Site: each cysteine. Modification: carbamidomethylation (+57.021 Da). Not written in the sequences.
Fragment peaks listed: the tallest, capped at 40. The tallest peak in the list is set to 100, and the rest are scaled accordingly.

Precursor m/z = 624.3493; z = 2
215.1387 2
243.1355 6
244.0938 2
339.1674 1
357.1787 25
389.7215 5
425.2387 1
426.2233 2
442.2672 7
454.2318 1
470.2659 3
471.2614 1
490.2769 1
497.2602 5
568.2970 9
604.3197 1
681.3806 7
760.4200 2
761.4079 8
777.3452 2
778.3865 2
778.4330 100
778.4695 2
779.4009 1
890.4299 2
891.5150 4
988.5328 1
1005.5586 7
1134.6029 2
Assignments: 426.2233 [y3 +HNR], 497.2602 [y4 +A], 568.2970 [y5 +A], 681.3806 [y6 +L], 778.4330 [y7 +P], 389.7215 [y7^2], 891.5150 [y8 +I], 1005.5586 [y9 +N], 1134.6029 [y10 +E], 243.1355 [b2 +LE], 357.1787 [b3 +N], 470.2659 [b4 +I], 761.4079 [y7-NH3], 988.5328 [y9-NH3], 339.1674 [b3-H2O], 471.2614 [b9-H2O^2], 215.1387 [a2], 442.2672 [a4], 244.0938 [int. EN], 454.2318 [int. ENIP], 490.2769 [int. PLAAH], 604.3197 [int. PLAAHN]
Ranking:
- LENIPLAAHNR - 0.65
- LENIPIAAHNR - 0.35
Mass alone cannot separate the I and L versions.

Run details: Sample origin: Adineta vaga. Experimental condition: material: whole animal soluble protein extract. The peptides result from digestion with trypsin. What were the spectra measured on? timsTOF Pro.